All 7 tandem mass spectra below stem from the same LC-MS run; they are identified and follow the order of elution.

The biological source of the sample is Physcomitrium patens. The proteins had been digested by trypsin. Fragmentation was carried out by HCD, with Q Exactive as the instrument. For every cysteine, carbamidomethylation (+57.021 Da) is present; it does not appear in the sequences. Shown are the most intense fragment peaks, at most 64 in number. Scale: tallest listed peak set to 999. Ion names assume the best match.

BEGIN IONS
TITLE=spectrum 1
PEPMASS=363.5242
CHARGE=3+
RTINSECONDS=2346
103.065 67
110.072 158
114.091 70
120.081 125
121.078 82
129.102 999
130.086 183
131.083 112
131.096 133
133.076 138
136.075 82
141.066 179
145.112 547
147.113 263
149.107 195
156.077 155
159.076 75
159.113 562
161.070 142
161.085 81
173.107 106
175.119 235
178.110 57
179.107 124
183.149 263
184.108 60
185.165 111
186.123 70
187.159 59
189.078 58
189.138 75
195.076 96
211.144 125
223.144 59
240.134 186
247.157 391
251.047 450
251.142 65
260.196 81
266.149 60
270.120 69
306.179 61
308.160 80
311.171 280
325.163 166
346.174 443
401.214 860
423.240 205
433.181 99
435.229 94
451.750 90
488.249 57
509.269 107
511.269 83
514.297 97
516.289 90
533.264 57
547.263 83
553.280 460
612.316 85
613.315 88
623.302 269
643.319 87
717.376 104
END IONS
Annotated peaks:
ion	m/z
y1-18	129.102
y1-17	130.086
y1	147.113
a2	159.076
y2	260.196
y7(2+)	423.240
y8(2+)	451.750
y9(2+)	509.269
y6	717.376
Plausible peptides: {"ADGKDNDLLK": 0.90}
Elemental formula: C45H77N13O18; Monoisotopic mass: 1087.5510 Da; Precursor mass error: -0.2 ppm; Intensity explained: 19%; Neutral mass: 1087.551 Da

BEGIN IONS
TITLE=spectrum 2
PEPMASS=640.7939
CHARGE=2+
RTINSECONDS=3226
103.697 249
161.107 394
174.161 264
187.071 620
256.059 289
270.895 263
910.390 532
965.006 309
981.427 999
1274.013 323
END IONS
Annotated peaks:
ion	m/z
b2	187.071
y8	910.390
y9	981.427
Plausible peptides: {"DAIASDNTQSMK": 0.90}
Elemental formula: C50H85N15O22S; Monoisotopic mass: 1279.5714 Da; Precursor mass error: +1.4 ppm; Intensity explained: 51%; Neutral mass: 1279.573 Da

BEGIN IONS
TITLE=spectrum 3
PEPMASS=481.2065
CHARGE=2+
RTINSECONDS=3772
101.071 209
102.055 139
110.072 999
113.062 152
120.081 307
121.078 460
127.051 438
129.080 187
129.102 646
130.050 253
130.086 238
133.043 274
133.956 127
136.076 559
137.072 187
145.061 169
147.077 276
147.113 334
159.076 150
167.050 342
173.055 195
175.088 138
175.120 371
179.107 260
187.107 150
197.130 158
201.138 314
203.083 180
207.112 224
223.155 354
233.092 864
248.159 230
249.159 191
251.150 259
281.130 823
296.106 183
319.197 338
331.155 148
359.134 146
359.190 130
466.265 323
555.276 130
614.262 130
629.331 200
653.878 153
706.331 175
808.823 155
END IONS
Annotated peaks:
ion	m/z
immonium F	120.081
y1-18	129.102
y1-17	130.086
immonium C(cam)	133.043
immonium Y	136.076
a2	145.061
y1	147.113
b2	173.055
y2	248.159
y3	319.197
y4	466.265
y5	629.331
Plausible peptides: {"GDCYFATK": 0.99}
Elemental formula: C42H60N10O14S; Monoisotopic mass: 960.4011 Da; Precursor mass error: -2.8 ppm; Intensity explained: 29%; Neutral mass: 960.398 Da

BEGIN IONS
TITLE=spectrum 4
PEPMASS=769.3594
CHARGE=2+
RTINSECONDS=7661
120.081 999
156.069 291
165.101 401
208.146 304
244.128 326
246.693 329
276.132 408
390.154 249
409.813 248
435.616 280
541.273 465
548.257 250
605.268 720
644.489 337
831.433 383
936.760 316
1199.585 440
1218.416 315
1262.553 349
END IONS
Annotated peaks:
ion	m/z
immonium F	120.081
b2	276.132
y5-64	541.273
y4	548.257
y5	605.268
y7	831.433
Plausible peptides: {"FQGCDVLLGPEM(+15.99)R": 0.90}
Elemental formula: C65H104N18O21S2; Monoisotopic mass: 1536.7065 Da; Precursor mass error: -1.5 ppm; Intensity explained: 44%; Neutral mass: 1536.704 Da

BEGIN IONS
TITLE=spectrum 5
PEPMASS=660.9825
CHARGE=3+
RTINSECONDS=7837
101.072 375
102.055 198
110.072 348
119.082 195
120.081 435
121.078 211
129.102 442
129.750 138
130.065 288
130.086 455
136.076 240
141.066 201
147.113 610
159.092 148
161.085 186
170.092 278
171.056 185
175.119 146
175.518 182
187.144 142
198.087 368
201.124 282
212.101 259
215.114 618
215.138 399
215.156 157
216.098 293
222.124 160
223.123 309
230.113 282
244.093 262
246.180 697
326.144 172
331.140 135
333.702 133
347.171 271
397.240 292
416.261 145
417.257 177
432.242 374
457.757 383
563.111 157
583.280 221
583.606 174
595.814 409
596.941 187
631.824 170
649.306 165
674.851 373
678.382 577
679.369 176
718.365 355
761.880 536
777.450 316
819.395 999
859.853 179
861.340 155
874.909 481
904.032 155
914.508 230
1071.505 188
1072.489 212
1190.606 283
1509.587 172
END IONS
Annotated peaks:
ion	m/z
immonium Q	101.072
immonium E	102.055
immonium H	110.072
immonium F	120.081
y1-18	129.102
y1-17	130.086
y1	147.113
b3-18	198.087
internal TQ-18	212.101
b3	216.098
internal TQ	230.113
internal QD	244.093
y2	246.180
b4-18	326.144
y4	432.242
y8(2+)	457.757
y10(2+)	595.814
y12(2+)	674.851
y6	678.382
y13(2+)	718.365
y14(2+)	761.880
y7	777.450
y15(2+)	819.395
y16-17(2+)	874.909
y8	914.508
Plausible peptides: {"GGTQDSSSAFEHVFVGEVK": 0.99}
Elemental formula: C86H129N23O31; Monoisotopic mass: 1979.9225 Da; Precursor mass error: +1.6 ppm; Intensity explained: 55%; Neutral mass: 1979.926 Da

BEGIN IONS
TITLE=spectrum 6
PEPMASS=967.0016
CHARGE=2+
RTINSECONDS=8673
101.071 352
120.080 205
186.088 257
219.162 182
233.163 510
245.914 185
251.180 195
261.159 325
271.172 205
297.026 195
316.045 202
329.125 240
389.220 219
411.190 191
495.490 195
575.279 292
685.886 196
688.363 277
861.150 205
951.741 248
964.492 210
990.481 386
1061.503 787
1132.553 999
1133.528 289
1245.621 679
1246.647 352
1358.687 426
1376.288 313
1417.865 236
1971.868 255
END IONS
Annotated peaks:
ion	m/z
immonium Q	101.071
immonium F	120.080
internal QG	186.088
a2	233.163
b2	261.159
b3	389.220
b5	575.279
b6	688.363
y9	990.481
y10	1061.503
y11	1132.553
y12	1245.621
Plausible peptides: {"FLQGEIIAAGSEVNEVEK": 0.90}
Elemental formula: C85H137N21O30; Monoisotopic mass: 1931.9840 Da; Precursor mass error: +2.4 ppm; Intensity explained: 54%; Neutral mass: 1931.989 Da

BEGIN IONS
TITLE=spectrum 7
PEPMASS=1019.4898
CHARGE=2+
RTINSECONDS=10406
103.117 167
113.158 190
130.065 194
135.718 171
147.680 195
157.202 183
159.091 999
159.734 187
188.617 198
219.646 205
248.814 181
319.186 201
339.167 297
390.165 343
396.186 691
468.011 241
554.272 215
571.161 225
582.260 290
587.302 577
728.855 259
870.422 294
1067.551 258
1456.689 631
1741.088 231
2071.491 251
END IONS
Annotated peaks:
ion	m/z
immonium W	159.091
b3	339.167
internal PYE	390.165
b4	396.186
a5	554.272
b5	582.260
y5	587.302
y12(2+)	728.855
y9	1067.551
y12	1456.689
Plausible peptides: {"(-17.03)-QNLGWPYEPFHVPDEVK": 0.90}
Elemental formula: C97H132N22O27; Monoisotopic mass: 2036.9632 Da; Precursor mass error: +0.9 ppm; Intensity explained: 58%; Neutral mass: 2036.965 Da